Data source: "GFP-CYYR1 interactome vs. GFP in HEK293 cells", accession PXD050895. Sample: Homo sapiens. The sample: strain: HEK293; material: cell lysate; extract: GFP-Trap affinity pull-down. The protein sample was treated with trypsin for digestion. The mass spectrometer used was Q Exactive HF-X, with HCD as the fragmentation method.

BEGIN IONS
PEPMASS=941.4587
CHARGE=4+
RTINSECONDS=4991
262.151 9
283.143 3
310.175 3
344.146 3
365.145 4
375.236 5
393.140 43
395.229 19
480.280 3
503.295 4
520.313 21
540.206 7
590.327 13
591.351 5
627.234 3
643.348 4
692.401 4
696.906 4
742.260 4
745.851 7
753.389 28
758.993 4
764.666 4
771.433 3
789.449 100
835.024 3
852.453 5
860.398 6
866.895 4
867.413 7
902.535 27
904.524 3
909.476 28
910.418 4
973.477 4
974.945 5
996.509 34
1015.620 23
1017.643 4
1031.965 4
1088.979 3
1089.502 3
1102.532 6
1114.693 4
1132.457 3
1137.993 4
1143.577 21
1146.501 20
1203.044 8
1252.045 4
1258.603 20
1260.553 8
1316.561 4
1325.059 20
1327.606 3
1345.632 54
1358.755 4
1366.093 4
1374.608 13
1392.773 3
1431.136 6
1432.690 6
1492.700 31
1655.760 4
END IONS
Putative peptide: KDEELSSALEKMENQSENNDIDEVIIPTAPLYK (confident)
Elemental formula: C161H260N40O61S
Theoretical neutral mass: 3761.8193 Da
Intensity explained: 53%
Bond coverage: 20 of 32
Species: Homo sapiens
Interpreted peaks:
y2: 310.18
DID internal: 344.15
y7++: 395.23
PTAPL internal: 480.28
y4-NH3: 503.30
y4: 520.31
y5: 591.35
PTAPLY internal: 643.35
y6: 692.40
b13++: 745.85
b20+++: 764.67
y7-H2O: 771.43
y7: 789.45
b8: 860.40
b15++: 866.90
y8: 902.54
b16++: 910.42
b9: 973.48
b17++: 974.95
y9: 1015.62
b18++: 1031.97
b19++: 1088.98
b10: 1102.53
y10: 1114.69
b20-NH3++: 1137.99
b20++: 1146.50
b21++: 1203.04
b22-NH3++: 1252.05
y22-NH3++: 1258.60
b22++: 1260.55
b23-NH3++: 1316.56
b23++: 1325.06
y12: 1358.76
b24-NH3++: 1366.09
b24++: 1374.61
b25++: 1431.14